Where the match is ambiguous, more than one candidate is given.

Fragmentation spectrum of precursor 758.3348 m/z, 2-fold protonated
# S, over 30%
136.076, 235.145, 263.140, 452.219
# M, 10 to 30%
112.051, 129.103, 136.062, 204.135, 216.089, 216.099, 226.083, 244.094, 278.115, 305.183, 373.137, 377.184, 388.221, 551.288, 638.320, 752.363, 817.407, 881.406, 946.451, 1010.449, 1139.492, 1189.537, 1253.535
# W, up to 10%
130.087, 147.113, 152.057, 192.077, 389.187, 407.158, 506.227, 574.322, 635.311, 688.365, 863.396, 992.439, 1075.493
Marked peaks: [(129.10, "y1-H2O"), (130.09, "y1-NH3"), (136.08, "imm(Y)"), (147.11, "y1"), (204.14, "y2"), (216.10, "internal NE-CO"), (226.08, "internal NE-H2O"), (235.15, "a2"), (244.09, "internal NE"), (263.14, "b2"), (278.12, "internal YN"), (305.18, "y3"), (373.14, "internal NEE"), (377.18, "b3"), (388.22, "y4-CH4SO"), (407.16, "internal YNE"), (452.22, "y4"), (506.23, "b4"), (551.29, "y5"), (574.32, "y6-CH4SO"), (638.32, "y6"), (688.37, "y7-CH4SO"), (752.36, "y7"), (817.41, "y8-CH4SO"), (863.40, "y8-H2O"), (881.41, "y8"), (946.45, "y9-CH4SO"), (992.44, "y9-H2O"), (1010.45, "y9"), (1075.49, "y10-CH4SO"), (1139.49, "y10"), (1189.54, "y11-CH4SO"), (1253.54, "y11")]
Peptide matches:
- VYNEEENSVM[Oxidation]TGK, near certain, 99%
PTMs: oxidation on M10; Molecular formula: C62H98N16O26S; Bonds covered: 11 of 12; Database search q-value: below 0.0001; Measured neutral mass: 1514.655 Da

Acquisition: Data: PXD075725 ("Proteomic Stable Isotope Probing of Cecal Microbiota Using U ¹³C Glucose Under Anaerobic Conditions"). The proteins were cleaved with trypsin. Fragmentation was carried out by HCD, with Orbitrap Fusion Lumos as the instrument.